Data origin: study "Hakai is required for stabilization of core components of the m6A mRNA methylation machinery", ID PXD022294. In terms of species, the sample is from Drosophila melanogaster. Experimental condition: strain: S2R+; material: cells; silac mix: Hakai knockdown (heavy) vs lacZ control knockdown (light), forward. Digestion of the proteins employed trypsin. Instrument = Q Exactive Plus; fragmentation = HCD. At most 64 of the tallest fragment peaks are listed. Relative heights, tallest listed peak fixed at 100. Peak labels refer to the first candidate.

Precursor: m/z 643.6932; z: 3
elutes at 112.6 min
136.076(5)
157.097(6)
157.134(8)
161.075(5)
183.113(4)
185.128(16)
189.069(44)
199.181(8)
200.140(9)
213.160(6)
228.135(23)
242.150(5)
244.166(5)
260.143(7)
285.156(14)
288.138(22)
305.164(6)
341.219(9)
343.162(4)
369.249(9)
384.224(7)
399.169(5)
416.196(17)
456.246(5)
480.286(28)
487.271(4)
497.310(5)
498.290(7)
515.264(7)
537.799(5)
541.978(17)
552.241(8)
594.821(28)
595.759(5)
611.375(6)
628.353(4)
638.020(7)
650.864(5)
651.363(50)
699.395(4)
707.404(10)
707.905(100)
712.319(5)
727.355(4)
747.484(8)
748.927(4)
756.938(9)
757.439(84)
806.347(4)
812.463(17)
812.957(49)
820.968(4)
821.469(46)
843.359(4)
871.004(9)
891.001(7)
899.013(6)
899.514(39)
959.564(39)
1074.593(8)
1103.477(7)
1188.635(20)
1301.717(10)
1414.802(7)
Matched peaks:
157.097 GV internal
161.075 a2
185.128 y1
189.069 b2
200.140 VQ-CO internal
213.160 VL internal
228.135 VQ internal
260.143 a3
285.156 GVQ internal
288.138 b3
341.219 QVL internal
343.162 IND internal
369.249 y3
384.224 GVQV internal
399.169 b4-NH3
416.196 b4
456.246 LIND internal
480.286 y8²⁺
487.271 a5
498.290 y4
515.264 b5
537.799 y9²⁺
594.821 y10²⁺
611.375 y5
628.353 b6
638.020 prec-NH3³⁺
651.363 y11²⁺
699.395 y12-NH3²⁺
707.905 y12²⁺
747.484 y6
748.927 y13-NH3²⁺
757.439 y13²⁺
812.463 y14-H2O²⁺
812.957 y14-NH3²⁺
821.469 y14²⁺
871.004 y15²⁺
891.001 y16-NH3²⁺
899.514 y16²⁺
959.564 y8
1074.593 y9
1188.635 y10
1301.717 y11
1414.802 y12
Peptide call: MGVQVLINDPDK(+8.01)LEAIR(+10.01)
Certainty: 99%
Runners-up: -
Mods: a heavy SILAC label on K12 and a heavy SILAC label on R17
Intensity explained: 86%
Backbone bonds with an ion: 14 of 16
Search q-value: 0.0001
From protein: T-complex protein 1 subunit alpha (CCT1, P12613)
Taxon: Drosophila melanogaster
Measured neutral mass: 1928.058 Da
Residues the ladder does not order: P10-D11, A15-I16